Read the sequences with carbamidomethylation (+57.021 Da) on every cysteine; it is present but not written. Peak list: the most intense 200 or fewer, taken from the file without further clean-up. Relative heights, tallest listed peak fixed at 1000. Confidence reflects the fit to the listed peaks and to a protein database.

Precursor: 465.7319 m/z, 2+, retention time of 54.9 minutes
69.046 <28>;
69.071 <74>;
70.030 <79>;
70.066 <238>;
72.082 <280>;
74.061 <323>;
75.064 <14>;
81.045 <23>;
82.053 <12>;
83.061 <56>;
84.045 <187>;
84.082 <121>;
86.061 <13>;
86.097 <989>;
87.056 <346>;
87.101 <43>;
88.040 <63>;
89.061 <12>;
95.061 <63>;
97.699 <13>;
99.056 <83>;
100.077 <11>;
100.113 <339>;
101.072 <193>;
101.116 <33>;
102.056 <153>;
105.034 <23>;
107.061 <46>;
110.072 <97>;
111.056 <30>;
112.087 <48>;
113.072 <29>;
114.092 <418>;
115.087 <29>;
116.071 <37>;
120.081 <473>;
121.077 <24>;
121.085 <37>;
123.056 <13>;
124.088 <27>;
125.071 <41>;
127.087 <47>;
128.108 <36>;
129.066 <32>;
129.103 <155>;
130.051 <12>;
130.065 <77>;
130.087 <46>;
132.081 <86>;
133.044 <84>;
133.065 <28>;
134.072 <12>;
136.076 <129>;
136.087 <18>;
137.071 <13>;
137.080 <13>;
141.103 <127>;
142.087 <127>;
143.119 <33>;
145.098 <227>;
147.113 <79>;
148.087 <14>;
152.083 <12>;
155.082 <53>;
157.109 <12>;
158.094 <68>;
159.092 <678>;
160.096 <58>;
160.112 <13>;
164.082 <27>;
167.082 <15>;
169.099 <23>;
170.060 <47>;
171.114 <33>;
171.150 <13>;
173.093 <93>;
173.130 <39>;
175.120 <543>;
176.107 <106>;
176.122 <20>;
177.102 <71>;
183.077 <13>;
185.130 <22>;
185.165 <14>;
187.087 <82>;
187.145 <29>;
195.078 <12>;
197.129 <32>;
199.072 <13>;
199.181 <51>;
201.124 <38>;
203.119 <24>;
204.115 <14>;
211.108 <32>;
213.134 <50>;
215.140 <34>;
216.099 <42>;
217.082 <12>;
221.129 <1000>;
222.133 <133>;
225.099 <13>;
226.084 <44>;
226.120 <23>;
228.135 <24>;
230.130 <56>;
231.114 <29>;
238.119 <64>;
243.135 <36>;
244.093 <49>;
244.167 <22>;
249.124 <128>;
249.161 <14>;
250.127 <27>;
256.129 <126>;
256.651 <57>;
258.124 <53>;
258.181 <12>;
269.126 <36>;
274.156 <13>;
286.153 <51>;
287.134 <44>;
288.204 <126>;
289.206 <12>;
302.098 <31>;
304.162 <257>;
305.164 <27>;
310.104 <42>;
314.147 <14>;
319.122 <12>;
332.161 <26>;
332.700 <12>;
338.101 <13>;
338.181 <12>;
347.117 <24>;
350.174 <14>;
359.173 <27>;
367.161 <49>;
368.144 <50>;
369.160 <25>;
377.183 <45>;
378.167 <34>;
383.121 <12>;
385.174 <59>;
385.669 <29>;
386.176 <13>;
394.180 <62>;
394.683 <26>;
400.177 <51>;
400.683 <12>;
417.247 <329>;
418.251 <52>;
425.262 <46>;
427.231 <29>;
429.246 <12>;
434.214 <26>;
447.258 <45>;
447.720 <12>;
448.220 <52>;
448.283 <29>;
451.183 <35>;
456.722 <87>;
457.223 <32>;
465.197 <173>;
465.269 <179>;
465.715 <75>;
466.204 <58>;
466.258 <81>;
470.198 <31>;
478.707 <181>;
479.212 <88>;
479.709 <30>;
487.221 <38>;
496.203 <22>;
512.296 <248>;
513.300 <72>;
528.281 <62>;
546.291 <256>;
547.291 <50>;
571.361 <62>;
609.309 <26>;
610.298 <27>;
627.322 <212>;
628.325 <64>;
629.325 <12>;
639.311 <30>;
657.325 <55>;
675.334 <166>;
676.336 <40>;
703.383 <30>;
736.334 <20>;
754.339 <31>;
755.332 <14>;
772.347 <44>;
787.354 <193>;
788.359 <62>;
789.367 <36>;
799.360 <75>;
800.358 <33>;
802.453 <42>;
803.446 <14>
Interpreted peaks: 175.12 -> y1+ +R, 304.16 -> y2+ +E, 417.25 -> y3+ +I, 546.29 -> y4+ +E, 675.33 -> y5+ +E, 142.09 -> b1+ +(+27.99)-I, 256.13 -> b2+ +N, 385.17 -> b3+ +E, 157.11 -> y1-H2O+, 158.09 -> y1-NH3+, 286.15 -> y2-H2O+, 287.13 -> y2-NH3+, 528.28 -> y4-H2O+, 657.33 -> y5-H2O+, 772.35 -> y6-NH3+, 238.12 -> b2-H2O+, 367.16 -> b3-H2O+, 368.14 -> b3-NH3+, 496.20 -> b4-H2O+, 114.09 -> a1+, 228.14 -> a2+, 456.72 -> precursor-H2O++, 84.05 -> Imm-E-H2O, 86.10 -> Imm-L/I, 87.06 -> Imm-N, 102.06 -> Imm-E, 112.09 -> Imm-R-NH3, 87.10 -> Imm-L/I isotope, 176.12 -> y1+ isotope, 305.16 -> y2+ isotope, 386.18 -> b3+ isotope, 418.25 -> y3+ isotope, 457.22 -> precursor-H2O++ isotope, 547.29 -> y4+ isotope, 676.34 -> y5+ isotope
Likeliest peptide: (+27.99)-INEEIER
Confidence: fairly high
PTMs: formylation on the N-terminus
Chemical formula: C38H63N11O16
Calculated mass: 929.4454 Da
Matched intensity: 31%
Bond coverage: 6 of 6
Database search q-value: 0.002
Residues the ladder does not order: none

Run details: Species in the dataset: Homo sapiens and Mus musculus. Proteins were subjected to digestion with trypsin. Tandem mass spectra were obtained on Q Exactive by means of HCD fragmentation.